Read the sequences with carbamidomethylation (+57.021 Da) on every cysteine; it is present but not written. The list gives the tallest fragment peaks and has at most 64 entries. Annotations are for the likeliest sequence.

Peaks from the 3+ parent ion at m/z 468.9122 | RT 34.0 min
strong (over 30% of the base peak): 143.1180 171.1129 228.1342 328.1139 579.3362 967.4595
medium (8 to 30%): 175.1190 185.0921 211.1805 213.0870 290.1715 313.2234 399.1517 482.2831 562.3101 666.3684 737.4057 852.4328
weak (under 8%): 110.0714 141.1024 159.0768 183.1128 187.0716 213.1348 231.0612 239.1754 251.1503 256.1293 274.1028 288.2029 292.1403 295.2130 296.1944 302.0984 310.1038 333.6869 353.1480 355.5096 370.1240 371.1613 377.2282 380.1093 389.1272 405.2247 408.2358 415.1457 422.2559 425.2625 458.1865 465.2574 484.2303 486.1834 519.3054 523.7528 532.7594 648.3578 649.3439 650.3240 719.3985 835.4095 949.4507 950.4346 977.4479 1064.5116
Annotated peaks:
a(2)+: 143.1180
y(5)+: 579.3362
b(3)+: 228.1342
PDD internal: 328.1139
b(2)+: 171.1129
y(9)+: 967.4595
y(6)+: 666.3684
y(7)+: 737.4057
y(8)+: 852.4328
PD internal: 213.0870
SP internal: 185.0921
y(1)+: 175.1190
y(4)+: 482.2831
y(5)++: 290.1715
y(5)-NH3+: 562.3101
PDDA internal: 399.1517
y(10)++: 532.7594
y(2)+: 288.2029
PGH internal: 292.1403
y(10)+: 1064.5116
H immonium: 110.0714
y(3)+: 425.2625
PDDAS internal: 486.1834
DD internal: 231.0612
PGHL internal: 405.2247
DDA internal: 302.0984
ASP internal: 256.1293
y(3)-NH3+: 408.2358
y(9)-NH3+: 950.4346
y(6)++: 333.6869
AS internal: 159.0768
y(6)-NH3+: 649.3439
DAS internal: 274.1028
y(8)-NH3+: 835.4095
y(10)-H2O++: 523.7528
y(3)++: 213.1348
HL internal: 251.1503
y(6)-H2O+: 648.3578
y(9)-H2O+: 949.4507
y(4)-NH3+: 465.2574
y(9)++: 484.2303
DDAS internal: 389.1272
y(7)-H2O+: 719.3985
DA internal: 187.0716
Likeliest peptide: GLGLPDDASPGHLR (almost certain, 99%)
Calculated mass: 1403.7157 Da
Intensity explained: 90%

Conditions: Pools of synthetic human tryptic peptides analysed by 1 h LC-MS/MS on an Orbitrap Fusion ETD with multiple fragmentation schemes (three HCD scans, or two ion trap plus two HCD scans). Recorded for this sample: run type: standard. Spectra were acquired by HCD fragmentation. The peptides are synthetic standards.